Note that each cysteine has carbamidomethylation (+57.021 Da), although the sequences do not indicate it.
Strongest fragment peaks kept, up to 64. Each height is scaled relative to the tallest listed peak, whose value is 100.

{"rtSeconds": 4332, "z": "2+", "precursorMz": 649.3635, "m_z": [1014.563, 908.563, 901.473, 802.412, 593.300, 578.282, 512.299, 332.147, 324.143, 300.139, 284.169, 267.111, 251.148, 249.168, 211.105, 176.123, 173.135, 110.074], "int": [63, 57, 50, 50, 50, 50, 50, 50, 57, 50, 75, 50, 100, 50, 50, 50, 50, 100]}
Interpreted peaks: 284.17 = y(2)+, 908.56 = y(8)+, 802.41 = b(7)+, 901.47 = b(8)+, 1014.56 = b(9)+, 110.07 = immonium H
Ranking: {"KCTLGEIVIHK": 0.90}
PTMs: only the fixed ones
Elemental formula: C57H100N16O16S
Calculated mass: 1296.7224 Da
Matched intensity: 38%
Measured neutral mass: 1296.712 Da

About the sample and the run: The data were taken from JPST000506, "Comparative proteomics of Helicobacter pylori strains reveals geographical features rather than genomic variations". Experimental condition: organism: Helicobacter pylori. Digest: trypsin.